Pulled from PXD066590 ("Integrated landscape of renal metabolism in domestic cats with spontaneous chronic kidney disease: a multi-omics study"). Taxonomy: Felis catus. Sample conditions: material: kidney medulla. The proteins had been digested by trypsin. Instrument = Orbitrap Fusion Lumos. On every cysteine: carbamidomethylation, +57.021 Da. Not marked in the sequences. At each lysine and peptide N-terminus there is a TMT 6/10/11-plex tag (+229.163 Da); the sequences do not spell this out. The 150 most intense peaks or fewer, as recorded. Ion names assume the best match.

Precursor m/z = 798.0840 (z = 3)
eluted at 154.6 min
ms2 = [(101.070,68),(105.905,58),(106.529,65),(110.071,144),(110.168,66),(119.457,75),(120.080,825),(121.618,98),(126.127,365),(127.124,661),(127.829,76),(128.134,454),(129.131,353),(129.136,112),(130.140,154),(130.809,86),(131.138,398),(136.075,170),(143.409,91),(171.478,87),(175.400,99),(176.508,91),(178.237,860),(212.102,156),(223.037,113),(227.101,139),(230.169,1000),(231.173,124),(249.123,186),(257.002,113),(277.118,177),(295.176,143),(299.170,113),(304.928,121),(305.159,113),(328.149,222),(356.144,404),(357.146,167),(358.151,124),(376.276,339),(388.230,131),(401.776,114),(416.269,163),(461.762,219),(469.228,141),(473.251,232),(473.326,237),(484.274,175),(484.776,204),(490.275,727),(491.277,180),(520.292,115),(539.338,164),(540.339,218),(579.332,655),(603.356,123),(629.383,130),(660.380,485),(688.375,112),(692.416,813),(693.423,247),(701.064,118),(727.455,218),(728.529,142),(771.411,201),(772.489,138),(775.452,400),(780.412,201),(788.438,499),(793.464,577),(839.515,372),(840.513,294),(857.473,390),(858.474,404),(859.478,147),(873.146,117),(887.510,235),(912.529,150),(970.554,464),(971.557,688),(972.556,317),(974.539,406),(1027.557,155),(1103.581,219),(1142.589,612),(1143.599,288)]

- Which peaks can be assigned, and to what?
  490.275 = y4, 603.356 = y5 +L, 660.380 = y6 +G, 788.438 = y7 +Q, 887.510 = y8 +V, 974.539 = y9 +S, 1103.581 = y10 +E, 416.269 = b2 +SV, 579.332 = b3 +Y, 692.416 = b4 +I, 793.464 = b5 +T, 1027.557 = b7 +FS, 1142.589 = b8 +D, 305.159 = y2-17, 473.251 = y4-17, 771.411 = y7-17, 775.452 = b5-18, 249.123 = internal TF, 277.118 = internal FE, 299.170 = internal QGL, 101.070 = imm(Q), 120.080 = imm(F), 136.075 = imm(Y), 230.169 = whole tag, 126.127 = reporter, 127.124 = reporter, 128.134 = reporter, 129.131 = reporter, 129.136 = reporter, 130.140 = reporter, 131.138 = reporter, 231.173 = whole tag M+1, 491.277 = y4 M+1, 693.423 = b4 M+1, 1143.599 = b8 M+1

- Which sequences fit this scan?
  {"SVYITFSDFESVQGLPAFR": "99%"}

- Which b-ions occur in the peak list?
  b2, b3, b4, b5, b7 and b8.

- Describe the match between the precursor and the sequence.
  Expected m/z 798.0844; deviation -0.5 ppm.

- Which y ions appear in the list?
  y4, y5, y6, y7, y8, y9 and y10.